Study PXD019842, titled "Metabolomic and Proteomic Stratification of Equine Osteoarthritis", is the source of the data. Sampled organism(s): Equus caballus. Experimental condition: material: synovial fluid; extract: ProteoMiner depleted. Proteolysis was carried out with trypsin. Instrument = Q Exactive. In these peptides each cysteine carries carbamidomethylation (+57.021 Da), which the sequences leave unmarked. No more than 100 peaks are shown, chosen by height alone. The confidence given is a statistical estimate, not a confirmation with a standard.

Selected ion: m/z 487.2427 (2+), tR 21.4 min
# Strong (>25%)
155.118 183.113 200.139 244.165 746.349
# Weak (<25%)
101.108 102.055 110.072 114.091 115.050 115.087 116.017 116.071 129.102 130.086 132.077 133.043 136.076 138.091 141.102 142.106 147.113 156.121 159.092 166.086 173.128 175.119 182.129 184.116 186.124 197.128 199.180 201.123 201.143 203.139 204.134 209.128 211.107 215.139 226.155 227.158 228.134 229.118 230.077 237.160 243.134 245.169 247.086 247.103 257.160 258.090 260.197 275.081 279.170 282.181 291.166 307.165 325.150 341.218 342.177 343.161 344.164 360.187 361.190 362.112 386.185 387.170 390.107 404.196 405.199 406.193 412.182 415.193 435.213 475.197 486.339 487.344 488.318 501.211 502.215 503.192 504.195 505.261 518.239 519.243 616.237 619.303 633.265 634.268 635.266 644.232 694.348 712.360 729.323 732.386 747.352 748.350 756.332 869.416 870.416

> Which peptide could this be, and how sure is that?
NILDNCPK
Reliability: very high, 99%

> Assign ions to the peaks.
a2 200.139
y2 244.165
y6 746.349
y4 518.239
y5 633.265
y1-H2O 129.102
y1 147.113
b2 228.134
y3 404.196
internal LDN 343.161
y2-H2O 226.155
y6 M+1 747.352
a2 M+1 201.143
y1-NH3 130.086
imm. C(cam) 133.043
internal LD 229.118
y5 M+1 634.268
internal LDNC 503.192
y2 M+1 245.169
y4 M+1 519.243
internal DN 230.077
internal LD-CO 201.123
internal DNC 390.107
internal NC 275.081
y4-NH3 501.211
y5-NH3 616.237
internal NC-CO 247.086
y3-NH3 387.170
y6 M+2 748.350
y3 M+1 405.199
y6-NH3 729.323
b2-NH3 211.107
y3-H2O 386.185
internal CP 258.090
internal LDN M+1 344.164
b3 341.218
imm. K 101.108
y2-H2O M+1 227.158
y4-NH3 M+1 502.215
internal LDNC M+1 504.195
y5 M+2 635.266

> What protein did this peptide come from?
Thrombospondin-4 (THBS4, F7E0P3), residues 577 to 584.

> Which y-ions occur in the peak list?
y1, y2, y3, y4, y5 and y6.